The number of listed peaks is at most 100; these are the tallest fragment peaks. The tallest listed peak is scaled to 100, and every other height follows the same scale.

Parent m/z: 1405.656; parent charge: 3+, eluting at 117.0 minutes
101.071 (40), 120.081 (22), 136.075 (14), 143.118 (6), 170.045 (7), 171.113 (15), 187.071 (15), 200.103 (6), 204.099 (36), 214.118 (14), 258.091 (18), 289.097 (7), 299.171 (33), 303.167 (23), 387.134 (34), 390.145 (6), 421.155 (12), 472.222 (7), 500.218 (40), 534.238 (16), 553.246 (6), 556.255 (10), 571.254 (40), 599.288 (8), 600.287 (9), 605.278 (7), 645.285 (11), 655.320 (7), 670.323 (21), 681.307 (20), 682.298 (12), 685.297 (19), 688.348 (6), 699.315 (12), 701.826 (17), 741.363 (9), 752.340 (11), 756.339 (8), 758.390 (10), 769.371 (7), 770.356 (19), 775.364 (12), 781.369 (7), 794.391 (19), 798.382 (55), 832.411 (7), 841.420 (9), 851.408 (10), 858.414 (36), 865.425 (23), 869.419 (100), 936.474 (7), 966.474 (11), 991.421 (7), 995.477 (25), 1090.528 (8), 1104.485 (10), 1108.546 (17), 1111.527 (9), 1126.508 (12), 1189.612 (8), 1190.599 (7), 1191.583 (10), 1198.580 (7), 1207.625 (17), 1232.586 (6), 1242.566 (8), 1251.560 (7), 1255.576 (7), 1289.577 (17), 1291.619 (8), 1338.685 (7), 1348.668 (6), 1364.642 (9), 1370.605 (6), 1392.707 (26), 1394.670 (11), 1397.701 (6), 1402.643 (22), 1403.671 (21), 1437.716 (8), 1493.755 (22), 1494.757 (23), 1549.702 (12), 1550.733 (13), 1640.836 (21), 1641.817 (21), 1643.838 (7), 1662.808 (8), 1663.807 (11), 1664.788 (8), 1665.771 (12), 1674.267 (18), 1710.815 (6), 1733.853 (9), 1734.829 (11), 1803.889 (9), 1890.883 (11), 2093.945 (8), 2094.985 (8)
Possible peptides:
- VAQPC[+57.0215]EIAPC[+57.0215]YLFLATC[+57.0215]QDSSYFTGQVLHPNGGMVVNA (99%)
Calculated mass: 4213.9370 Da | Bond coverage: 22 of 37 | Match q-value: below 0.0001
Assigned peaks: 101.071 [imm Q], 120.081 [imm F], 136.075 [imm Y], 143.118 [a2], 171.113 [b2], 187.071 [y2-NH3], 200.103 [int. AQ], 204.099 [y2], 214.118 [int. VN], 258.091 [int. PC[+57.0215]], 289.097 [int. C[+57.0215]Q], 299.171 [b3], 303.167 [y3], 387.134 [int. PC[+57.0215]E], 390.145 [int. TC[+57.0215]Q], 421.155 [int. PC[+57.0215]Y], 500.218 [int. PC[+57.0215]EI], 534.238 [int. PC[+57.0215]YL], 556.255 [b5], 571.254 [int. PC[+57.0215]EIA], 681.307 [int. PC[+57.0215]YLF], 685.297 [b6], 688.348 [y14-NH3(2+)], 794.391 [int. PC[+57.0215]YLFL], 798.382 [b7], 841.420 [a8], 851.408 [b8-H2O], 858.414 [y9], 869.419 [b8], 966.474 [b9], 995.477 [y10], 1108.546 [y11], 1126.508 [b10], 1190.599 [y12-NH3], 1207.625 [y12], 1289.577 [b11], 1392.707 [y14], 1402.643 [b12], 1493.755 [y15], 1494.757 [y15 isotope], 1640.836 [y16], 1662.808 [b14], 1663.807 [b14 isotope], 1733.853 [b15], 1803.889 [y17]

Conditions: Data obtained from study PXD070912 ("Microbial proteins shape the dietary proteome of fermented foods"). Sample details: material: tempeh; extract: SDS lysate, S-Trap tryptic peptides. Proteolysis: trypsin. Data were collected with HCD fragmentation on Orbitrap Exploris 480.